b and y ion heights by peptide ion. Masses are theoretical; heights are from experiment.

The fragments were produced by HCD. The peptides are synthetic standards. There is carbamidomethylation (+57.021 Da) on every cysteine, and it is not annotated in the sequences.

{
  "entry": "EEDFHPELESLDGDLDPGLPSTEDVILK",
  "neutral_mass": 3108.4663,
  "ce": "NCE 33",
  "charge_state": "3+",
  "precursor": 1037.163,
  "peak_list": [[147.113, 7, "y1+"], [187.144, 1, "y3++"], [259.092, 2, "b2+"], [260.197, 7, "y2+"], [373.281, 5, "y3+"], [374.119, 2, "b3+"], [472.349, 7, "y4+"], [501.279, 14, "y9++"], [521.188, 1, "b4+"], [557.821, 2, "y10++"], [587.376, 6, "y5+"], [607.254, 1, "b10++"], [634.858, 11, "y12++"], [658.247, 19, "b5+"], [716.419, 2, "y6+"], [721.310, 1, "b12++"], [755.299, 2, "b6+"], [807.334, 2, "b14++"], [817.467, 6, "y7+"], [884.342, 6, "b7+"], [904.499, 11, "y8+"], [997.426, 9, "b8+"], [998.426, 4, "b18++"], [1001.551, 100, "y9+"], [1114.635, 4, "y10+"], [1126.469, 15, "b9+"], [1171.657, 9, "y11+"], [1213.501, 10, "b10+"], [1268.710, 42, "y12+"], [1326.585, 5, "b11+"], [1383.737, 6, "y13+"], [1441.612, 10, "b12+"], [1498.633, 2, "b13+"], [1613.660, 11, "b14+"], [1726.744, 3, "b15+"], [1841.771, 10, "b16+"]]
}

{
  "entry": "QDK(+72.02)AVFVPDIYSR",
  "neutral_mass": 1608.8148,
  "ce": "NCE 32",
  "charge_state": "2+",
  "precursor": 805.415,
  "peak_list": [[175.119, 16, "y1+"], [244.093, 10, "b2+"], [262.151, 6, "y2+"], [375.693, 1, "y6++"], [425.214, 6, "y3+"], [444.209, 36, "b3+"], [515.246, 22, "b4+"], [538.298, 40, "y4+"], [548.295, 2, "y9++"], [614.314, 8, "b5+"], [653.325, 4, "y5+"], [674.843, 1, "b11++"], [750.378, 91, "y6+"], [761.383, 9, "b6+"], [849.446, 35, "y7+"], [860.451, 3, "b7+"], [996.515, 100, "y8+"], [1095.583, 45, "y9+"], [1166.620, 36, "y10+"], [1366.737, 6, "y11+"], [1481.763, 2, "y12+"]]
}

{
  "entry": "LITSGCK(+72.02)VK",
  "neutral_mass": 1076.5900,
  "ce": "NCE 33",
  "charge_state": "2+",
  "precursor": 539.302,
  "peak_list": [[147.113, 21, "y1+"], [227.175, 100, "b2+"], [246.181, 7, "y2+"], [328.223, 11, "b3+"], [446.297, 22, "y3+"], [482.760, 7, "y8++"], [663.349, 21, "y5+"]]
}

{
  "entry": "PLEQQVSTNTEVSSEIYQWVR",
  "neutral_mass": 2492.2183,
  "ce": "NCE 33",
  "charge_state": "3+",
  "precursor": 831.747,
  "peak_list": [[175.119, 46, "y1+"], [211.144, 17, "b2+"], [274.187, 12, "y2+"], [340.187, 14, "b3+"], [460.267, 26, "y3+"], [468.245, 15, "b4+"], [540.777, 28, "y8++"], [588.325, 26, "y4+"], [596.304, 29, "b5+"], [695.372, 47, "b6+"], [751.389, 78, "y5+"], [782.404, 14, "b7+"], [864.473, 48, "y6+"], [883.452, 8, "b8+"], [993.515, 29, "y7+"], [997.495, 9, "b9+"], [1080.547, 51, "y8+"], [1098.543, 5, "b10+"], [1167.579, 100, "y9+"], [1227.585, 21, "b11+"], [1266.648, 40, "y10+"], [1395.690, 6, "y11+"]]
}